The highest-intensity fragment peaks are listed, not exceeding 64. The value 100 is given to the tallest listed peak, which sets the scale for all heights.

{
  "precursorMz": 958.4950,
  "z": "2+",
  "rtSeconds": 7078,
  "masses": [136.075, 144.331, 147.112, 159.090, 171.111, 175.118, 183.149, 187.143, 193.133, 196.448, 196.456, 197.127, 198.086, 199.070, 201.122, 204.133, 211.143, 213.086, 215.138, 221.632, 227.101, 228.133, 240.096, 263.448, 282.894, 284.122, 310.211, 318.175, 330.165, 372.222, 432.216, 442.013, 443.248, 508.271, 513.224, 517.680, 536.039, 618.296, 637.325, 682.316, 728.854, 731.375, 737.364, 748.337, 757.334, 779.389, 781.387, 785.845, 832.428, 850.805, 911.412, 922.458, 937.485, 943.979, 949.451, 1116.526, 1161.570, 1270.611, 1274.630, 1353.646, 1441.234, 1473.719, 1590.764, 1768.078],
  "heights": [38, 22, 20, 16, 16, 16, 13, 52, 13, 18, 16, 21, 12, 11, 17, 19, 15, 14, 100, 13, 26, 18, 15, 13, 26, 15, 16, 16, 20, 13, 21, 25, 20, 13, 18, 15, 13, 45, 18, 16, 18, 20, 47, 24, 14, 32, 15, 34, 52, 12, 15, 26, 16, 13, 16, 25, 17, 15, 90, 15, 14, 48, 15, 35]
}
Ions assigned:
  147.112 y(1) +K
  204.133 y(2) +G
  318.175 y(3) +N
  432.216 y(4) +N
  618.296 y(5) +W
  731.375 y(6) +I
  832.428 y(7) +T
  1473.719 y(13)
  737.364 y(13)²⁺
  215.138 b(2) +IT
  443.248 b(4) +ID
  728.854 y(13)-NH3²⁺
  197.127 b(2)-H2O
  310.211 b(3)-H2O
  187.143 a(2)
  330.165 int TID
  159.090 Imm-W
Top candidate: ITIDPESNTITIWNNGK 0.99
Mods: none | Theoretical neutral mass: 1914.9687 Da | Intensity explained: 38% | Bonds covered: 9 of 16 | From protein: DNA topoisomerase 2 (TOP2B, A0A671W9N2) | Protein positions: 116-132 | Observed mass: 1914.975 Da | Order taken from the database: I1-T2, I3-D4, P5-I10

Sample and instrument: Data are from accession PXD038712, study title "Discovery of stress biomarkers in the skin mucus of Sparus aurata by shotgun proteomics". The sample analysed here came from Sparus aurata. Experimental condition: material: skin mucus; treatment: repeated net-handling. Protease for the digest: trypsin. Analysis was carried out on Q Exactive.